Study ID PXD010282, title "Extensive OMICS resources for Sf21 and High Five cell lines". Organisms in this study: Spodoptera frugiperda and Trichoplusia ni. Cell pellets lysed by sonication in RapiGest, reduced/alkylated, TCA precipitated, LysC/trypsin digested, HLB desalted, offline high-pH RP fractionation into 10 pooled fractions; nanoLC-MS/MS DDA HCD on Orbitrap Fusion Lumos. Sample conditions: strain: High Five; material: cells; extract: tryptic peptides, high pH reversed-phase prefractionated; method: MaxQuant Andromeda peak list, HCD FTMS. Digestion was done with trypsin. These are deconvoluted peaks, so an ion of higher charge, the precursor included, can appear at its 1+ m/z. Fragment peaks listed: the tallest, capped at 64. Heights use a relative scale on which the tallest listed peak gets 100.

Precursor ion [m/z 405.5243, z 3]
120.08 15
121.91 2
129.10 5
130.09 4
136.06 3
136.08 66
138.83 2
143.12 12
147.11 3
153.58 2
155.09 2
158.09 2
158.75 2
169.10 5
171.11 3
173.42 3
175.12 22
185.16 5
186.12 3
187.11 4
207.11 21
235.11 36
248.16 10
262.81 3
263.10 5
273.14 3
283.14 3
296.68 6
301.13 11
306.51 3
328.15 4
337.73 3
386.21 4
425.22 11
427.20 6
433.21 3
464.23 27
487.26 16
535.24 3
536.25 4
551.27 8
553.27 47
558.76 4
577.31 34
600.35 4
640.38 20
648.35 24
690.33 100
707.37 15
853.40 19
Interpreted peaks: 175.12 y_1 +R, 425.22 y_3 +SY, 553.27 y_4 +Q, 690.33 y_5 +H, 853.40 y_6 +Y, 427.20 y_6^2, 158.09 y_1-17, 536.25 y_4-17, 187.11 a_2, 235.11 DF-28 internal, 263.10 DF internal, 273.14 YH-28 internal, 301.13 YH internal, 120.08 imm(F), 136.08 imm(Y)
Best match: VDFYHQSYR, 99%
Chemical formula: C56H75N15O16
Calculated monoisotopic mass: 1213.5516 Da
Precursor mass error: -0.5 ppm
Share of listed intensity explained: 57%
Backbone bonds with an ion: 5 of 8
Measured neutral mass: 1213.551 Da
Order not shown by the fragments: V1-F3, S7-Y8